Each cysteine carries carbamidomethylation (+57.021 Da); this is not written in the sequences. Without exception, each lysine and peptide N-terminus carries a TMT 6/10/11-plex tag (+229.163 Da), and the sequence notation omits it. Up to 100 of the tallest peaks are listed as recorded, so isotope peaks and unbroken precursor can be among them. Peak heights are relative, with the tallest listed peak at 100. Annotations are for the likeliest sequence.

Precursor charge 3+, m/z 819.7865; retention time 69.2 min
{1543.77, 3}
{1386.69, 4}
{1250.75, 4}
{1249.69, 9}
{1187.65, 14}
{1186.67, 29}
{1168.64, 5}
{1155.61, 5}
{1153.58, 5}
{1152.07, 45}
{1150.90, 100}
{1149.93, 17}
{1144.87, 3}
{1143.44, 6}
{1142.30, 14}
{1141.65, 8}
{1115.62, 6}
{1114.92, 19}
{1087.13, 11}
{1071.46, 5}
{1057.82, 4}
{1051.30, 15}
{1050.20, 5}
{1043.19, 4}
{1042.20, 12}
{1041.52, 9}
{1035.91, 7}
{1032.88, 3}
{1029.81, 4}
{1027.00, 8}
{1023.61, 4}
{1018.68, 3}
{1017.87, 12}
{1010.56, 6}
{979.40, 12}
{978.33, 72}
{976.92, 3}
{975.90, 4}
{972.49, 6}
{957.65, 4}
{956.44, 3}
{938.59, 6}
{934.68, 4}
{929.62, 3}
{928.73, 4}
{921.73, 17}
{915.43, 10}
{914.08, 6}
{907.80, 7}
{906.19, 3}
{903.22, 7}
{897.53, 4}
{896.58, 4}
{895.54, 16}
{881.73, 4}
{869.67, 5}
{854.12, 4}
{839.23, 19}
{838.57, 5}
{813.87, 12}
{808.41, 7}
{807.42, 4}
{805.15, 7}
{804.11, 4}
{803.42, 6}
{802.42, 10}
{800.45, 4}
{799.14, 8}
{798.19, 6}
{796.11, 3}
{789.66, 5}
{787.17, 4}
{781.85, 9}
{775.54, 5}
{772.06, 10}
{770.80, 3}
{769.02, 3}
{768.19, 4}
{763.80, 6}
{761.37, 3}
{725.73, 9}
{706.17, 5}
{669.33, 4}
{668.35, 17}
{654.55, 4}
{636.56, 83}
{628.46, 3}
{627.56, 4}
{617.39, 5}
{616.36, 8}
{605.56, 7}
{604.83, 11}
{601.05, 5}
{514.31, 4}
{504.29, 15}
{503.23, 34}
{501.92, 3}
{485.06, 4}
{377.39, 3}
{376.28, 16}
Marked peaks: none
Candidate peptides: no reliable match
Neutral mass: 2456.338 Da

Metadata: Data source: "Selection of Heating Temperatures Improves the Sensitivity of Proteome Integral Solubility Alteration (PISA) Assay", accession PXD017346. Sample organism: Homo sapiens. Sample conditions: material: cell line lysate. The peptides result from digestion with trypsin. Instrument: Orbitrap Fusion (fragmentation by CID). MS2 resolution: low (0.5 m/z tolerance).